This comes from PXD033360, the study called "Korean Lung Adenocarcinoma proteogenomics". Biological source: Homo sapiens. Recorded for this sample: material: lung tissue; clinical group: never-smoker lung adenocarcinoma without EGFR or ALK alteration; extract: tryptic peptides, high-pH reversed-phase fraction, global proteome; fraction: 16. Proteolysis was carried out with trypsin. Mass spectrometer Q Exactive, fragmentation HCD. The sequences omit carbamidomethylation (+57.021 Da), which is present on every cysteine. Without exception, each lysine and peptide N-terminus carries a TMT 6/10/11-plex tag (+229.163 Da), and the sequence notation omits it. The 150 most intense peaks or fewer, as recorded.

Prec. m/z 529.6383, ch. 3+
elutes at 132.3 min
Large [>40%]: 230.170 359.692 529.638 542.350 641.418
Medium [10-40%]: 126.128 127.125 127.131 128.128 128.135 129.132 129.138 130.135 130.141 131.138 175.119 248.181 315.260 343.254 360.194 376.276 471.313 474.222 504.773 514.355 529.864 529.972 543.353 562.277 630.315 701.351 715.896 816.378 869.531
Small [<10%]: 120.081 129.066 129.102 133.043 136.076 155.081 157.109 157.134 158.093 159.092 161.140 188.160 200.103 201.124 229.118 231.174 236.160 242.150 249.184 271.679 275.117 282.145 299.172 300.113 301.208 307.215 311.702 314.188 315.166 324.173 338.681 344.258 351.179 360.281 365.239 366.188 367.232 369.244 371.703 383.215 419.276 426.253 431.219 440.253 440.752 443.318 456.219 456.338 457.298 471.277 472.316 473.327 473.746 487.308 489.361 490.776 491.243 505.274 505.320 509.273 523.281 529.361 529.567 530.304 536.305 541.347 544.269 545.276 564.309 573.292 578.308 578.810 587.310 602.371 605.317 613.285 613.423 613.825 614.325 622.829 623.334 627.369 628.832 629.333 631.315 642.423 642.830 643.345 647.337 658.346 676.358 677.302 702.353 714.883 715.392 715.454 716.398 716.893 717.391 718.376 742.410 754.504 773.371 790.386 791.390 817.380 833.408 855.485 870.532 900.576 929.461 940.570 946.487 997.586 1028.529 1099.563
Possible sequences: {"IQAVIDAGVCRR": "99%"}
Formula: C64[13C]4H120N21[15N]O19S; Monoisotopic mass: 1585.8925 Da; From protein: Importin subunit alpha-5 (KPNA1, P52294); Protein positions: 289-300; Organism: Homo sapiens; Neutral mass: 1585.893 Da; Residues whose order the peaks leave open: V9-R11
Fragment annotation: y6++ (359.692), b3 (542.350), whole tag (230.170), b4 (641.418), precursor+++ (529.638), b2 (471.313), tag reporter (128.135), tag reporter (127.131), tag reporter (129.138), y6++ 13C (360.194), tag reporter (131.138), y1 (175.119), b1 (343.254), tag reporter (130.141), y7-NH3 (816.378), tag reporter (130.135), b6 (869.531), tag reporter (126.128), precursor+++ 13C (529.972), tag reporter (128.128), tag reporter (129.132), a1 (315.260), y5-NH3 (630.315), y6-NH3 (701.351), b3 13C (543.353), tag reporter (127.125), a3 (514.355), y3-NH3 (474.222), y8-NH3 (929.461), b6 13C (870.532), int(ID) (229.118), b2 13C (472.316), a4 (613.423), y6 (718.376), y5++ (324.173), b5 (754.504), b4 13C (642.423), y7-NH3 13C (817.380), int(QA) (200.103), y9-NH3 (1028.529), y6-NH3 13C (702.353), whole tag 13C (231.174), y11-H2O++ (613.825), y4-NH3 (573.292), y10-NH3 (1099.563), y7 (833.408), y11++ 13C (623.334), y11++ (622.829), int(QAV) (299.172), precursor+++ 13C2 (530.304), a2 (443.318), y5-NH3 13C (631.315), b1 13C (344.258), b8 (997.586), y1-NH3 (158.093), y5 (647.337), y6-NH3++ (351.179), int(AG) (129.066), y1-H2O (157.109), y8 (946.487), y11-H2O++ 13C (614.325), imm(C(cam)) (133.043), y8++ (473.746), int(ID-CO) (201.124), y9++ (523.281), b7 (940.570)